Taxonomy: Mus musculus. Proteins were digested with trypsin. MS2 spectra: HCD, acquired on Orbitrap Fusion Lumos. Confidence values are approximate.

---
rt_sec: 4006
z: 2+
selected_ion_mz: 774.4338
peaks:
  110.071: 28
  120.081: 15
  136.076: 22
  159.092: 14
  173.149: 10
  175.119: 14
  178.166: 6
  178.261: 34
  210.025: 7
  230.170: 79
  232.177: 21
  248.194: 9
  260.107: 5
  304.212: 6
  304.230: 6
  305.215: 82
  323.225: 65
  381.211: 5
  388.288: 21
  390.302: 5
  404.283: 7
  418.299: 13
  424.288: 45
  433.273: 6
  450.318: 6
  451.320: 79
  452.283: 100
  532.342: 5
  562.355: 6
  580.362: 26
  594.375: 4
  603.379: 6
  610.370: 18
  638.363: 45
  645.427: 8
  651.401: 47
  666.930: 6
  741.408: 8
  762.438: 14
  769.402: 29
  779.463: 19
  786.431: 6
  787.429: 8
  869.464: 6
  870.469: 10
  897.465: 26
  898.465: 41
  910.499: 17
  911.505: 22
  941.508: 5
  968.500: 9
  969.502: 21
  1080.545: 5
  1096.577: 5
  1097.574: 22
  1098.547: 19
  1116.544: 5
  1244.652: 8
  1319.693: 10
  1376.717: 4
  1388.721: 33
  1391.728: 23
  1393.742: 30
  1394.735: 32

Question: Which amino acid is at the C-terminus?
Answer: K = lysine.

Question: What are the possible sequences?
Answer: [+304.2071]-FWMQAEK[+304.2071], confident

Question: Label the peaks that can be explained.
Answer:
mz,ion
452.283,b1
305.215,whole tag
451.320,y1
651.401,y3
424.288,a1
638.363,b2
769.402,b3
580.362,y2
897.465,b4
779.463,y4
610.370,a2
910.499,y5
120.081,imm F
762.438,y4-NH3
159.092,imm W
968.500,b5
741.408,a3
869.464,a4
562.355,y2-H2O
1096.577,y6

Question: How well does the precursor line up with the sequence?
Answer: Taking 774.4304 as the calculated m/z, the error equals +4.3 ppm.

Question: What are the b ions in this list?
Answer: b1, b2, b3, b4 and b5.

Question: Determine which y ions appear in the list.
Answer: y1, y2, y3, y4, y5 and y6.